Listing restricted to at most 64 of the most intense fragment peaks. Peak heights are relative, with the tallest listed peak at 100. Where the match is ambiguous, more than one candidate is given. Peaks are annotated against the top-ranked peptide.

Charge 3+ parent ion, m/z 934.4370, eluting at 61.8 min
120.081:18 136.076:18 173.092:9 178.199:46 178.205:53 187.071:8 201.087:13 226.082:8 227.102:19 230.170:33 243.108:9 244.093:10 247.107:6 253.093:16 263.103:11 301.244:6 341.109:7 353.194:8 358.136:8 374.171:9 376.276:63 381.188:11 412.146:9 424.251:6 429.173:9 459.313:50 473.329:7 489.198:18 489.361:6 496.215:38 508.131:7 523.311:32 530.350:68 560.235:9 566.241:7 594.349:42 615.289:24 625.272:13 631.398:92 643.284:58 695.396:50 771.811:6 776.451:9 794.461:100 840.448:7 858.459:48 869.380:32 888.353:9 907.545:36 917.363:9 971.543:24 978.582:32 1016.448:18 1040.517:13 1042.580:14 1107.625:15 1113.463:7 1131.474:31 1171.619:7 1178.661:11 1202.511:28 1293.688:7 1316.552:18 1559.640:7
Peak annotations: 376.28 = y(1) +K[TMT6plex], 523.31 = y(2) +M[Oxidation], 594.35 = y(3) +A, 695.40 = y(4) +T, 858.46 = y(5) +Y, 971.54 = y(6) +L, 1042.58 = y(7) +A, 1171.62 = y(8) +E, 381.19 = b(4), 496.22 = b(5) +D, 643.28 = b(6) +F, 869.38 = b(8) +PE, 1016.45 = b(9) +F, 1131.47 = b(10) +D, 566.24 = b(10)++, 1202.51 = b(11) +A, 1316.55 = b(12) +N, 1559.64 = b(14) +QD, 459.31 = y(2)-CH4SO, 530.35 = y(3)-CH4SO, 631.40 = y(4)-CH4SO, 794.46 = y(5)-CH4SO, 840.45 = y(5)-H2O, 907.55 = y(6)-CH4SO, 978.58 = y(7)-CH4SO, 1107.63 = y(8)-CH4SO, 1178.66 = y(9)-CH4SO, 1293.69 = y(10)-CH4SO, 625.27 = b(6)-H2O, 1113.46 = b(10)-H2O, 771.81 = b(14)-NH3++, 353.19 = a(4), 615.29 = a(6), 173.09 = int(TA), 187.07 = int(DA), 201.09 = int(AE), 227.10 = int(PE), 243.11 = int(NQ), 244.09 = int(QD), 253.09 = int(HD), 263.10 = int(DF), 358.14 = int(NQD), 374.17 = int(FPE), 429.17 = int(DANQ), 489.20 = int(DFPE), 560.24 = int(PEFDA), 120.08 = imm F, 136.08 = imm Y, 230.17 = tag ion
Candidate sequences:
  GSVHDFPEFDANQDAEALYTAM[Oxidation]K[TMT6plex] (secure)
Modified residues: oxidation on M22 and a TMT 6/10/11-plex tag on K23
Formula: C120[13C]4H182N29[15N]O42S
Intensity explained: 86%
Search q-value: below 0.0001
Observed mass: 2800.289 Da

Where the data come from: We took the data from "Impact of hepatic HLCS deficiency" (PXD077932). The sample was sourced from Mus musculus. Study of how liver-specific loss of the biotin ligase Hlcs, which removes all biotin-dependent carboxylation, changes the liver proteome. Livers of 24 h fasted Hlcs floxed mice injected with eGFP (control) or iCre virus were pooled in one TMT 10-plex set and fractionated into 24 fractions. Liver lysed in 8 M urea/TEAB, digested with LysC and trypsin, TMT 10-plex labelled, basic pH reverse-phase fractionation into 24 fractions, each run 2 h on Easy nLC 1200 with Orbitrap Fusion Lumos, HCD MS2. Conditions of this sample: run type: fraction series; material: liver; genotype: Hlcs floxed; time: 24 h fasted; tmt mix: eGFP-injected control and iCre-injected Hlcs liver knockout; fraction: 22. Protein cleavage by trypsin. Acquisition: HCD on Orbitrap Fusion Lumos.